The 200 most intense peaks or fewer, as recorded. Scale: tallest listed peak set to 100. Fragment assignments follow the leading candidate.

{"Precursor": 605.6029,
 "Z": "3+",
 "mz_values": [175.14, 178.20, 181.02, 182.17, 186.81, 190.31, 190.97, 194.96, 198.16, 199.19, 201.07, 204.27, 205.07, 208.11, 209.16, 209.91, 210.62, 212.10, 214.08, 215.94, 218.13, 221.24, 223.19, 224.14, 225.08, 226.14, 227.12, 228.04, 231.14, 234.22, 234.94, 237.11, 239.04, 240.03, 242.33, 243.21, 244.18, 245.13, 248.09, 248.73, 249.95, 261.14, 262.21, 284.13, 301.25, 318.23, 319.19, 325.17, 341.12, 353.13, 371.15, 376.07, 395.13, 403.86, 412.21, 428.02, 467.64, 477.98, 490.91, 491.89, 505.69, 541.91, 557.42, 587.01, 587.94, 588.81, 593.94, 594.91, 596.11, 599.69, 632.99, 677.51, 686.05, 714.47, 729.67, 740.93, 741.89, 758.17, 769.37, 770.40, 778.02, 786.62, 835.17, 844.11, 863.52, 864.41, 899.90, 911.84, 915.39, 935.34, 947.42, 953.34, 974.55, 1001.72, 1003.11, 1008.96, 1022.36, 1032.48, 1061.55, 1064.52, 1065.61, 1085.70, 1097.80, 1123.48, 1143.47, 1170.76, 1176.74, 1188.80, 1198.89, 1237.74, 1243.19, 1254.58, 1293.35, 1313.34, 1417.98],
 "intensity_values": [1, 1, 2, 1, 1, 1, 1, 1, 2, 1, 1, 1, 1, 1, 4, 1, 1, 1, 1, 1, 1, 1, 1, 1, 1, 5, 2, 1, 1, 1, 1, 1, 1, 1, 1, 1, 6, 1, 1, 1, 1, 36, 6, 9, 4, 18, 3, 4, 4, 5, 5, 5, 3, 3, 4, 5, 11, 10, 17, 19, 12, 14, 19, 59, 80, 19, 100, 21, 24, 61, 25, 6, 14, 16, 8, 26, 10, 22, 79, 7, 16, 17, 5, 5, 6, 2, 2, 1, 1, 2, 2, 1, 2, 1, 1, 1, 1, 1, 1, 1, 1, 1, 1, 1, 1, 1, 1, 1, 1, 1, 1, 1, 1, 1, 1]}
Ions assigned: 226.14 (b2-H2O), 261.14 (y2), 284.13 (b3-NH3), 301.25 (b3), 371.15 (b4-NH3), 376.07 (y3), 467.64 (b8-H2O²⁺), 491.89 (y8-H2O²⁺), 505.69 (y12³⁺), 599.69 (p-H2O³⁺), 632.99 (y10²⁺), 714.47 (y11²⁺), 758.17 (y12²⁺), 778.02 (b13²⁺), 786.62 (y13²⁺), 844.11 (y14²⁺), 863.52 (y7), 864.41 (y7 isotope)
Peptide matches:
- QDGSYTYHSTNK[Carbamidomethyl]DNK (prob. 0.40)
- QDGSYTYHSTNKD[Carbamidomethyl]NK (prob. 0.20)
- QDGSYTYH[Carbamidomethyl]STNKDNK (prob. 0.10)
Same sequence; the site is what is uncertain.
Precursor neutral mass: 1813.787 Da

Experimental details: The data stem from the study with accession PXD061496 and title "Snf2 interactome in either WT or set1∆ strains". Organism: Saccharomyces cerevisiae. Sample conditions: material: Snf2-GFP affinity purification; extract: GFP nanobody pull-down, in-gel trypsin digest. The protease used was trypsin. Spectra were acquired on Orbitrap Fusion. Fragment m/z values are accurate only to about 0.5.